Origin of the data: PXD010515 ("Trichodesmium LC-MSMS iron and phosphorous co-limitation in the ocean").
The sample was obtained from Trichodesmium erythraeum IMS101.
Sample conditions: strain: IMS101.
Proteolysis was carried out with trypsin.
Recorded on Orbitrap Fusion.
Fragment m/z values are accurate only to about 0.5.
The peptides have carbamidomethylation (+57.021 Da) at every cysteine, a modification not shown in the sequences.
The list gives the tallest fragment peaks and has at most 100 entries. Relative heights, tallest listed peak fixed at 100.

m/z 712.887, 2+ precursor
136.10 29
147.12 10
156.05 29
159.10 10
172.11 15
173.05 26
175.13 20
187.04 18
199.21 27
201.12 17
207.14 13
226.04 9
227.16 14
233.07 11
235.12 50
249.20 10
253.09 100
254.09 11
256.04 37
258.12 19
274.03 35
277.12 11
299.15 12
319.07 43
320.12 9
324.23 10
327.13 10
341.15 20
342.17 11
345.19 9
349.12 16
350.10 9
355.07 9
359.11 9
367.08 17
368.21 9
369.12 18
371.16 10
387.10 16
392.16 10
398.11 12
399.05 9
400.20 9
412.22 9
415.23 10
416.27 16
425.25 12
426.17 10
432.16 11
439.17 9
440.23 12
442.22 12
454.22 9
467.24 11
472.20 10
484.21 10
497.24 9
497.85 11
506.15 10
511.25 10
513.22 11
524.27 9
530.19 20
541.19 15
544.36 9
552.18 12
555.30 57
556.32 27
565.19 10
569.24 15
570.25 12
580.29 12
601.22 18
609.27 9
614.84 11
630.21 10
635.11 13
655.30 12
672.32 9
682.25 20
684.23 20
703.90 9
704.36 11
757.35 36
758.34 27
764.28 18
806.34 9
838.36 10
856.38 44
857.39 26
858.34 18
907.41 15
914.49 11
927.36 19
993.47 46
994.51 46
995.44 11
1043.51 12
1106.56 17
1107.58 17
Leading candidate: NGFIHVSDLGPLR
ID confidence: 0.99
Modifications: none
Formula: C64H101N19O18
Backbone bonds with an ion: 8 of 12
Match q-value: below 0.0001
Taxon: Trichodesmium erythraeum
Observed mass: 1423.759 Da
Order taken from the database: N1-G2, S7-D8, G10-L12
Peaks accounted for:
175.13,y(1)
442.22,y(4)
555.30,y(5)
757.35,y(7)
856.38,y(8)
993.47,y(9)
497.24,y(9)²⁺
1106.56,y(10)
172.11,b(2)
319.07,b(3)
432.16,b(4)
569.24,b(5)
415.23,b(4)-NH3
552.18,b(5)-NH3
541.19,a(5)
703.90,precursor-H2O²⁺
556.32,y(5)+i
857.39,y(8)+i